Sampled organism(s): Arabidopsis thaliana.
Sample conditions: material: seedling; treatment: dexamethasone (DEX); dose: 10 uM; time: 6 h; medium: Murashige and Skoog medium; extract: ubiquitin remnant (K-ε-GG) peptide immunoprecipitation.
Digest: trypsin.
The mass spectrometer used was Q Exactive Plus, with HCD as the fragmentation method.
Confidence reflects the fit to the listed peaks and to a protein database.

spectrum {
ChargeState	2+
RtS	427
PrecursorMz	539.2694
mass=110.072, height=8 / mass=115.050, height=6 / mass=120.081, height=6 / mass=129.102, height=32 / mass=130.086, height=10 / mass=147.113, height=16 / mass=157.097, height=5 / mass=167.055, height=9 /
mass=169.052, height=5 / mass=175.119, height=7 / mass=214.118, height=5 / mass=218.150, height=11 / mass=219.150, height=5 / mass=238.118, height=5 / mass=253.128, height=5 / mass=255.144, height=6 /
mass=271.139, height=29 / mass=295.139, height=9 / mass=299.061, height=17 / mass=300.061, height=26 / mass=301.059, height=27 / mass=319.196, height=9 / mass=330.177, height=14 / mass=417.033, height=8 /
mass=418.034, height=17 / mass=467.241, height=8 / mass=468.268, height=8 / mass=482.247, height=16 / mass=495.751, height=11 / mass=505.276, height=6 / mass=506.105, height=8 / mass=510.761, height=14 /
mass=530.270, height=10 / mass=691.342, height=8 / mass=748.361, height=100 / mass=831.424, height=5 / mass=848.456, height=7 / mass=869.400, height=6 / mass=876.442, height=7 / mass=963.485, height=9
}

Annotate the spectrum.
147.113 = y1 | 218.150 = y2 | 319.196 = y3 | 505.276 = y4 | 691.342 = y6 | 748.361 = y7 | 495.751 = y8²⁺ | 330.177 = b2 | 129.102 = y1-H2O | 130.086 = y1-NH3

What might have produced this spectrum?
1) SK[GG]GGEWTAK - 0.99

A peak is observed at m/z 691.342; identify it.
The ion y6 gives the peak at m/z 691.342; it corresponds to the last 6 residues (GEWTAK), charge 1+.

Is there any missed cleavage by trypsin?
No site was missed.